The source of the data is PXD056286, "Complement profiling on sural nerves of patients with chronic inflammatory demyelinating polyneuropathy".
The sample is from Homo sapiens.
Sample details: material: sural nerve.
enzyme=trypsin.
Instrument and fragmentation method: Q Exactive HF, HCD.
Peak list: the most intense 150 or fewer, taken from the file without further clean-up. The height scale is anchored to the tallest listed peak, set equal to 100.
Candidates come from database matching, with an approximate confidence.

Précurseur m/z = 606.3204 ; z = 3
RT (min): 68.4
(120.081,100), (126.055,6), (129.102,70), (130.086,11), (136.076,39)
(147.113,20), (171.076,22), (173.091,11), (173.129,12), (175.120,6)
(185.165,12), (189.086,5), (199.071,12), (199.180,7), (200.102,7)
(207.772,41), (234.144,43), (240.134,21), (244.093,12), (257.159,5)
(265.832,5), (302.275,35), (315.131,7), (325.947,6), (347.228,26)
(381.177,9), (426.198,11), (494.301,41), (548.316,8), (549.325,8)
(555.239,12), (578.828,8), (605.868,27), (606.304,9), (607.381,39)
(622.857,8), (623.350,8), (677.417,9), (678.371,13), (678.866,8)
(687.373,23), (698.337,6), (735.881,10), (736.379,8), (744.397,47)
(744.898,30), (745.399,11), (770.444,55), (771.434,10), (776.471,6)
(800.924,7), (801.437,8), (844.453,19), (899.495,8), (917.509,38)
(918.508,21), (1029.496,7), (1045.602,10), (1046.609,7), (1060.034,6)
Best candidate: ESLNEAQKFYLFLSK (confidence 99%)
Chemical formula: C85H129N19O25
Precursor mass error: -0.7 ppm
Share of listed intensity explained: 68%
Bonds covered: 11 of 14
Organism: Homo sapiens
Peak annotations:
  120.081 immonium F
  129.102 y1-18
  130.086 y1-17
  136.076 immonium Y
  147.113 y1
  189.086 a2
  199.071 b2-18
  200.102 int(AQ)
  234.144 y2
  244.093 int(NE)
  257.159 int(QK)
  315.131 int(NEA)
  347.228 y3
  426.198 b4-18
  494.301 y4
  555.239 b5-18
  578.828 y9-17(2+)
  622.857 y10(2+)
  678.371 y11-18(2+)
  687.373 y11(2+)
  735.881 y12-17(2+)
  736.379 y12-17(2+) M+1
  744.397 y12(2+)
  744.898 y12(2+) M+1
  745.399 y12(2+) M+2
  770.444 y6
  844.453 y14(2+)
  899.495 y7-18
  917.509 y7
  918.508 y7 M+1
  1029.496 b9-18
  1045.602 y8
  1046.609 y8 M+1